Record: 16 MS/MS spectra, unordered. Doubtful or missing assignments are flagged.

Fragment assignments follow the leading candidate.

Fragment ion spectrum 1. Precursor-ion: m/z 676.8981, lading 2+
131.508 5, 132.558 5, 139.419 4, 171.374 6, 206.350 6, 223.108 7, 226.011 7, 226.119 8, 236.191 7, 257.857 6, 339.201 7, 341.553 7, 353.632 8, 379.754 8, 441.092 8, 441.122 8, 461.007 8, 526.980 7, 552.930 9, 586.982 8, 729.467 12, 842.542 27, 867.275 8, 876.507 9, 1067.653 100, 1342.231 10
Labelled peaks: int(PQ) = 226.119, int(LPQ) = 339.201, y7 = 729.467, y8 = 842.542, y10 = 1067.653
Rank 1: GDLPQLAVVVSVR
Confidence in the match: good

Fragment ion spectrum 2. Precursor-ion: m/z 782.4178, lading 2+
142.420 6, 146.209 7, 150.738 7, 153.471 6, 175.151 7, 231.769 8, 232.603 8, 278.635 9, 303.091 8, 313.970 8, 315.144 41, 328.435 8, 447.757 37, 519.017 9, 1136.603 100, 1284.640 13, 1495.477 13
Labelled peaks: b2 = 315.144, y11 = 1136.603
Rank 1: WQIPEIPLNGSPGR
Confidence in the match: tentative

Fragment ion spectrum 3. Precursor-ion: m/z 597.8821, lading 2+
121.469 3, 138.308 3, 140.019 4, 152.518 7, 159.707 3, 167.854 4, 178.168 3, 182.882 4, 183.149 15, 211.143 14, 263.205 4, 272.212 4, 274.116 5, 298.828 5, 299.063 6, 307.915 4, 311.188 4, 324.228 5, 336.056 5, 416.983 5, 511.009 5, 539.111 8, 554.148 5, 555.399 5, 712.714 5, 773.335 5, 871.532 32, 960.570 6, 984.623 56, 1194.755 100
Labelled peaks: a2 = 183.149, b2 = 211.143, b3 = 324.228, y8 = 871.532, y9 = 984.623, precursor = 1194.755
Rank 1: LPIASSLIPRK
Confidence in the match: speculative
Close rivals: LPAISSLIPRK - speculative
Two adjacent residues could be the other way round.

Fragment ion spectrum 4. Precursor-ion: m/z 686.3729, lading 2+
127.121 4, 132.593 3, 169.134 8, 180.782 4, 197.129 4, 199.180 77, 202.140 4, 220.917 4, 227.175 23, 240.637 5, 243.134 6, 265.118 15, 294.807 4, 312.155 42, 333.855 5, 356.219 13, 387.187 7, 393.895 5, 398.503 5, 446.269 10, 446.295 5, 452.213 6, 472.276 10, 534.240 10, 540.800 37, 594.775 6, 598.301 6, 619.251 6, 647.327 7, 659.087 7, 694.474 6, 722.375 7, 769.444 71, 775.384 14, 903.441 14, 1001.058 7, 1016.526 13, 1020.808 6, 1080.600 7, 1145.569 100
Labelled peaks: a2 = 199.180, b2 = 227.175, int(IE) = 243.134, b3 = 356.219, y3-H2O = 387.187, y4 = 534.240, y5 = 647.327, y6 = 775.384, y7 = 903.441, y8 = 1016.526, y9 = 1145.569
Rank 1: LIELQQLEEEK
Confidence in the match: firm

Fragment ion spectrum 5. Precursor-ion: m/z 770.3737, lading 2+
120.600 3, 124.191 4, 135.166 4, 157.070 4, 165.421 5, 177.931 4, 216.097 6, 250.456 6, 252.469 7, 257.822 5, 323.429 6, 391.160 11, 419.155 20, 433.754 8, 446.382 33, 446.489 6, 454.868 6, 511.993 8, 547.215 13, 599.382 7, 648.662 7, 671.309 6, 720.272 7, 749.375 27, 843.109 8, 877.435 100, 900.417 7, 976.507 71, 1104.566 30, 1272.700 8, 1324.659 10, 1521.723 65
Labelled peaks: b2 = 216.097, b4-NH3 = 419.155, b5-NH3 = 547.215, y7 = 749.375, y8 = 877.435, y9 = 976.507, y10 = 1104.566, y12 = 1324.659
Rank 1: QSGYQVQTDTSAVR
Confidence in the match: good

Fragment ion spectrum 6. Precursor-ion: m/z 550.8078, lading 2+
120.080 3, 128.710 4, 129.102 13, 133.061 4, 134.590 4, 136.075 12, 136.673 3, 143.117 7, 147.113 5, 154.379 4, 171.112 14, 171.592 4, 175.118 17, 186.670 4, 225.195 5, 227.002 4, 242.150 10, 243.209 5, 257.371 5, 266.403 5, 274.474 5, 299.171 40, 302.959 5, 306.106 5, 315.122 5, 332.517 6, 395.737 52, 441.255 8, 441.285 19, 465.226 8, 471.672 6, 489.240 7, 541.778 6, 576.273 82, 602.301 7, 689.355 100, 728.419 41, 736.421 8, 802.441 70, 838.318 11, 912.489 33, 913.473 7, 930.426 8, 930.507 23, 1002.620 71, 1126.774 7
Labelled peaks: a2 = 143.117, b2 = 171.112, y1 = 175.118, int(QL) = 242.150, b3 = 299.171, y4 = 489.240, y5 = 576.273, y6 = 689.355, y7 = 802.441, y8-H2O = 912.489, y8-NH3 = 913.473, y8 = 930.507
Rank 1: VAQLLSENAR
Confidence in the match: firm

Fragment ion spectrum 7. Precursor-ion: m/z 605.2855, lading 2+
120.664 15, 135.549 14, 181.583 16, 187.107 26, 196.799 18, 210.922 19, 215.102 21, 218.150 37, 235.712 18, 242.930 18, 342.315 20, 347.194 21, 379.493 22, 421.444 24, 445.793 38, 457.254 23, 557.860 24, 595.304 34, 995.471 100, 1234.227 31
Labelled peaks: a2 = 187.107, b2 = 215.102, y2 = 218.150, y5 = 595.304, y9 = 995.471
Rank 1: VDDDGIVYDAK
Confidence in the match: good

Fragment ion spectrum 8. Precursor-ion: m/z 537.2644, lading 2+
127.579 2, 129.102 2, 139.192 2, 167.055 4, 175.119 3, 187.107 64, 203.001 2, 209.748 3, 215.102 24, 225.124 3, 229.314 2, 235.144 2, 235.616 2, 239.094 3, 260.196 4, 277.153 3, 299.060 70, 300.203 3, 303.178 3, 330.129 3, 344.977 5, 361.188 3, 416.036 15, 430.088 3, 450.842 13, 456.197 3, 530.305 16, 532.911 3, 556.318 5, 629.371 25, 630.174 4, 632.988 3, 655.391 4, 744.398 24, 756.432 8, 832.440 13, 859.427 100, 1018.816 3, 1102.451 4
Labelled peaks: y1 = 175.119, a2 = 187.107, b2 = 215.102, y2 = 303.178, b3 = 330.129, y4 = 530.305, y5 = 629.371, y6 = 744.398, y7 = 859.427
Rank 1: DVDDVNLQR
Confidence in the match: firm

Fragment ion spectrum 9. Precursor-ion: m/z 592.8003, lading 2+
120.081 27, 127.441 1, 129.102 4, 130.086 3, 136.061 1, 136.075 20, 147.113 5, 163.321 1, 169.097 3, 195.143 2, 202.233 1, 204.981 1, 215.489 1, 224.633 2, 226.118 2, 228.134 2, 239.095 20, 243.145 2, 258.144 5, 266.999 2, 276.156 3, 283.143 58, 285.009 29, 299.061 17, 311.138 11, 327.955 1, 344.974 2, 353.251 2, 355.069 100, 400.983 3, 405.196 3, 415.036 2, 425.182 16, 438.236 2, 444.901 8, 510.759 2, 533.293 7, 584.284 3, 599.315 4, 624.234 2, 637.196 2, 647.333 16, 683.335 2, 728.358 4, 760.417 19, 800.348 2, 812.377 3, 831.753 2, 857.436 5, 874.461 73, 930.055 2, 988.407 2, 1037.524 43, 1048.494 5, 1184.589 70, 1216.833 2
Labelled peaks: imm(F) = 120.081, y1-H2O = 129.102, y1-NH3 = 130.086, imm(Y) = 136.075, y1 = 147.113, int(NL) = 228.134, int(NK) = 243.145, y2-H2O = 258.144, y2 = 276.156, a2 = 283.143, b2 = 311.138, y3 = 405.196, b3 = 425.182, y8-NH3^2 = 510.759, y4 = 533.293, precursor-NH3^2 = 584.284, y5 = 647.333, y6 = 760.417, y7-NH3 = 857.436, y7 = 874.461, y8 = 1037.524, precursor = 1184.589
Rank 1: FYNLNKEEK
Confidence in the match: firm

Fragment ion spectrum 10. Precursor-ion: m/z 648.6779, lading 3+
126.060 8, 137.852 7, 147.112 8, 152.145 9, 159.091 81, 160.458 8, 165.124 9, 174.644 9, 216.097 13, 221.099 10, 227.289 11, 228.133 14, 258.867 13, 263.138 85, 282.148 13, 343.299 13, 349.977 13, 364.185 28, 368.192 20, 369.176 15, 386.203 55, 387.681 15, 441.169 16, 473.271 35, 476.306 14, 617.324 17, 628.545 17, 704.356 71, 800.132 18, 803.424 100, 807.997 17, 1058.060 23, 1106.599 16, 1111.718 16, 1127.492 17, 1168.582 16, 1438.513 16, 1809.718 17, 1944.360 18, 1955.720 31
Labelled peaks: y1 = 147.112, imm(W) = 159.091, int(NT) = 216.097, b2 = 228.133, b3-NH3 = 282.148, b4-H2O = 368.192, b4-NH3 = 369.176, b4 = 386.203, y4 = 473.271, y6 = 617.324, y7 = 704.356, y8 = 803.424
Rank 1: VQASIAANTWVVSGSPQTK
Confidence in the match: good

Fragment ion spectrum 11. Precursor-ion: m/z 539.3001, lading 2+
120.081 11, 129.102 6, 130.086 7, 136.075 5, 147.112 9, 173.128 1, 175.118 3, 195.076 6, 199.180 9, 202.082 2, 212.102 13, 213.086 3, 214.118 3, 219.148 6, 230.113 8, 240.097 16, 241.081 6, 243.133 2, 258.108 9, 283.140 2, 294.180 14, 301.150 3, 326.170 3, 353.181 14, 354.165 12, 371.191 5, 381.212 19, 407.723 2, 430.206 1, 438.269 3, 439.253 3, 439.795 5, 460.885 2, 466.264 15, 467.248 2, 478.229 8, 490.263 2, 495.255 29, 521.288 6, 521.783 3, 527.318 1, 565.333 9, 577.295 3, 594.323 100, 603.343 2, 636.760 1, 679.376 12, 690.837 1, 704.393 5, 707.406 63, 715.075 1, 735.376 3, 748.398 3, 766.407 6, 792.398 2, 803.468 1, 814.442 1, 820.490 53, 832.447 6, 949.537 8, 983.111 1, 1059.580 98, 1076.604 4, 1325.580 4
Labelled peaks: imm(F) = 120.081, y1-H2O = 129.102, y1-NH3 = 130.086, y1 = 147.112, int(NS) = 202.082, int(VN) = 214.118, a2 = 230.113, b2-H2O = 240.097, b2-NH3 = 241.081, int(EL) = 243.133, b2 = 258.108, int(VNS-H2O) = 283.140, y2 = 294.180, int(VNS) = 301.150, b3-H2O = 353.181, b3-NH3 = 354.165, b3 = 371.191, y3 = 381.212, b4-H2O = 466.264, b4-NH3 = 467.248, y4-NH3 = 478.229, y4 = 495.255, b5-H2O = 565.333, y5-NH3 = 577.295, y5 = 594.323, b6-H2O = 679.376, y6 = 707.406, b7-H2O = 766.407, y7-NH3 = 803.468, y7 = 820.490, y8 = 949.537
Rank 1: QELIVNSFK
Confidence in the match: firm

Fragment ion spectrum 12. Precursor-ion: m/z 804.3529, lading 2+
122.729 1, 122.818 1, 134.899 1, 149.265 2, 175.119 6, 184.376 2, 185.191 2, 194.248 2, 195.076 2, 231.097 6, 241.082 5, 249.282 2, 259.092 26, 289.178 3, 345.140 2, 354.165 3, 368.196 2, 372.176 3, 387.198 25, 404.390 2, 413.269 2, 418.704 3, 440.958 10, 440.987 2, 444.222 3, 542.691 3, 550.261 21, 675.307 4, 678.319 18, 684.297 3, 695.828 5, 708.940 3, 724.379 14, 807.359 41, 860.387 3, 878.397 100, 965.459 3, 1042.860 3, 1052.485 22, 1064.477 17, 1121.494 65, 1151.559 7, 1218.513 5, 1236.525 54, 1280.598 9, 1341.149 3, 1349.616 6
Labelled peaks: y1 = 175.119, a2 = 231.097, b2-H2O = 241.082, b2 = 259.092, b3-H2O = 354.165, b3 = 372.176, y3 = 387.198, y4 = 550.261, y11^2 = 675.307, y5 = 678.319, y6 = 807.359, y7-H2O = 860.387, y7 = 878.397, y8 = 1064.477, y9 = 1121.494, y10-H2O = 1218.513, y10 = 1236.525, y11 = 1349.616
Rank 1: EELDGWAEQYPDR
Confidence in the match: firm

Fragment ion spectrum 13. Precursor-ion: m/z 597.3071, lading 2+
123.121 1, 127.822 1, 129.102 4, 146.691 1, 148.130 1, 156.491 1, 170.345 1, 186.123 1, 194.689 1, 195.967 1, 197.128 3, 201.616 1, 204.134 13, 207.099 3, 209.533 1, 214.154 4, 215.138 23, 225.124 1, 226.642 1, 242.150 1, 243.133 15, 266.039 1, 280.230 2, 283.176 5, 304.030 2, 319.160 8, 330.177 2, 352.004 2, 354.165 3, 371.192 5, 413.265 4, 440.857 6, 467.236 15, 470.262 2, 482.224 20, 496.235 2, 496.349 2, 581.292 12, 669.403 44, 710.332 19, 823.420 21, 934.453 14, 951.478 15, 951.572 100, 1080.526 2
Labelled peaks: y1-H2O = 129.102, y2-H2O = 186.123, y2 = 204.134, int(QL-CO) = 214.154, a2 = 215.138, b2-H2O = 225.124, int(QL) = 242.150, b2 = 243.133, y3 = 319.160, b3-NH3 = 354.165, b3 = 371.192, y8-H2O^2 = 467.236, int(QLEV) = 470.262, y4 = 482.224, y5 = 581.292, y6 = 710.332, y7 = 823.420, y8-NH3 = 934.453, y8 = 951.478, y9 = 1080.526
Rank 1: LEQLEVYDGK
Confidence in the match: firm

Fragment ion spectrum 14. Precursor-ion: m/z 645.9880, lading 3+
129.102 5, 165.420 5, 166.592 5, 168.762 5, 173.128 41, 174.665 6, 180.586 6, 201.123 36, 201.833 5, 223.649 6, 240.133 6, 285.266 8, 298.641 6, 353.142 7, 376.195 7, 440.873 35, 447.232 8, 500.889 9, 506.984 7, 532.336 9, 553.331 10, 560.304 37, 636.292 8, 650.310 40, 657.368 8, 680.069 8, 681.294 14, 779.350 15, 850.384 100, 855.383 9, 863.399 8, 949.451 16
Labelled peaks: y1-H2O = 129.102, a2 = 173.128, b2 = 201.123, b6-H2O = 553.331, y7 = 650.310, y8 = 779.350, y9 = 850.384, y10 = 949.451
Rank 1: TVVASIADETVAESSGTGNK
Confidence in the match: good

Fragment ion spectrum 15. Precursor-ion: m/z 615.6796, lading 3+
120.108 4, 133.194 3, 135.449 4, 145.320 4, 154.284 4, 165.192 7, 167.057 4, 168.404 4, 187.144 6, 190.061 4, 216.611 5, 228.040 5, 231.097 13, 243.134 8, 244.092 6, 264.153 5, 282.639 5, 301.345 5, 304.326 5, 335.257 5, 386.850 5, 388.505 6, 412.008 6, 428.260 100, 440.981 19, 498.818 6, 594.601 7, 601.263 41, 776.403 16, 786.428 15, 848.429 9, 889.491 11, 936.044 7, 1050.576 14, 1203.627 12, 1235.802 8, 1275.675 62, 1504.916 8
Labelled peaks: a2 = 187.144, int(TE) = 231.097, int(EI) = 243.134, y4 = 428.260, b15^2 = 786.428, y10 = 1050.576, y12 = 1275.675
Rank 1: ITEIIPQHGISIDPGVR
Confidence in the match: good

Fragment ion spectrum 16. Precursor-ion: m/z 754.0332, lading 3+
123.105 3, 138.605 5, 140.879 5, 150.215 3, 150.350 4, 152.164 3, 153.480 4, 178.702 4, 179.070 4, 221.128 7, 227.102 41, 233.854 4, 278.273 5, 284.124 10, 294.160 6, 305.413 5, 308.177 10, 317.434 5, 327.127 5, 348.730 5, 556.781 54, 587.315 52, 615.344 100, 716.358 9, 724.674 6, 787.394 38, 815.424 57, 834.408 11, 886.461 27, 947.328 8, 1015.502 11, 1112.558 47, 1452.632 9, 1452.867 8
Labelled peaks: a2 = 221.128, int(PE) = 227.102, int(GPE) = 284.124, y5^2 = 294.160, y10^2 = 556.781, y5 = 587.315, y6 = 716.358, y7 = 787.394, b7 = 834.408, y8 = 886.461, y9 = 1015.502, y10 = 1112.558
Rank 1: FTSQLAWADAGPEVAEPEVSR
Confidence in the match: good

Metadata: The sample comes from Arabidopsis thaliana. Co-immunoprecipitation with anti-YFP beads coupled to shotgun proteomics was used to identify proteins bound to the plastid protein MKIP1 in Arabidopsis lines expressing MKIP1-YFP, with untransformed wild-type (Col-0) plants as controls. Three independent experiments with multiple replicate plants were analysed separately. The proteins underwent trypsin digestion. The experiment used Q Exactive as its mass spectrometer. The software merged each recognised isotope cluster into one peak at charge 1.